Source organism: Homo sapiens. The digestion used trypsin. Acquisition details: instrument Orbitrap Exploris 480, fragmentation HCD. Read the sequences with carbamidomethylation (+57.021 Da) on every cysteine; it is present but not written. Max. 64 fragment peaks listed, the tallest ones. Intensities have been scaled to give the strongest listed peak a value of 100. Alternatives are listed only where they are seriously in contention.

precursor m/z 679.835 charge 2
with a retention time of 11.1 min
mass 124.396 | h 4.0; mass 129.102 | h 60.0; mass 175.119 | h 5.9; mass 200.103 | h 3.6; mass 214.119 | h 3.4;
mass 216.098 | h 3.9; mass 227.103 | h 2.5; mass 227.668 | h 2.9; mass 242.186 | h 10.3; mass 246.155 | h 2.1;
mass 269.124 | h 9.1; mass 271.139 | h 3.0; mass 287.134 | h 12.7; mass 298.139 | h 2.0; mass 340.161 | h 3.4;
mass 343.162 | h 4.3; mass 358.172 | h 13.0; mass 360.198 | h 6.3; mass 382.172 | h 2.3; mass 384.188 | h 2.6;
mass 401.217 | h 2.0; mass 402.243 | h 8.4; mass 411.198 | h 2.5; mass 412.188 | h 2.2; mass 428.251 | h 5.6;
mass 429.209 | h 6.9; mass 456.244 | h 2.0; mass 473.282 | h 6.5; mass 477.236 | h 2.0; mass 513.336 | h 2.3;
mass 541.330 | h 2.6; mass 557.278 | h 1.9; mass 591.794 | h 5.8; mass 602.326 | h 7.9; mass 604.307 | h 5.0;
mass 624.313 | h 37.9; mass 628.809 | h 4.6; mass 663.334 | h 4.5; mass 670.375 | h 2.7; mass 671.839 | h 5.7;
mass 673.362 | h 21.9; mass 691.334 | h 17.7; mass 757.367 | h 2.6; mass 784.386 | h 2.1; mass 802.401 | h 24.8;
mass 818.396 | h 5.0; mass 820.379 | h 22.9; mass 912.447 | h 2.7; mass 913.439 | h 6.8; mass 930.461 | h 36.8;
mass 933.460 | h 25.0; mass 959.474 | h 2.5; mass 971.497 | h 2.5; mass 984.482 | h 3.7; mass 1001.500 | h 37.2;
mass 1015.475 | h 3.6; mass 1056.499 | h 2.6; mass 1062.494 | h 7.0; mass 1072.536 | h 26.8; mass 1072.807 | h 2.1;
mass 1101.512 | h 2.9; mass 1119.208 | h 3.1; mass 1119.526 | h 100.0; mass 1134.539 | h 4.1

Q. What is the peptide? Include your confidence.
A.
  ASQAAQEAEINAR (0.99)

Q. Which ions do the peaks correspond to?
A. {"y1": 175.119, "y2": 246.155, "b3-H2O": 269.124, "internal QAA": 271.139, "b3": 287.134, "b4-H2O": 340.161, "b4": 358.172, "y3": 360.198, "a5": 401.217, "b5-H2O": 411.198, "b5": 429.209, "y4": 473.282, "y11-H2O^2+": 591.794, "y5": 602.326, "y6": 673.362, "y7-H2O": 784.386, "y7": 802.401, "y8-H2O": 912.447, "y8-NH3": 913.439, "y8": 930.461, "y9-NH3": 984.482, "y9": 1001.500, "y10": 1072.536}

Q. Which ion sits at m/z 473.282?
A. Ion y4 is the peak at m/z 473.282: the last 4 residues (INAR), charge 1+.

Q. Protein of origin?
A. Laminin subunit gamma-1 (LAMC1, P11047), residues 1492 to 1504.

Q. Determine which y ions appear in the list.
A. y1, y2, y3, y4, y5, y6, y7, y8, y9 and y10.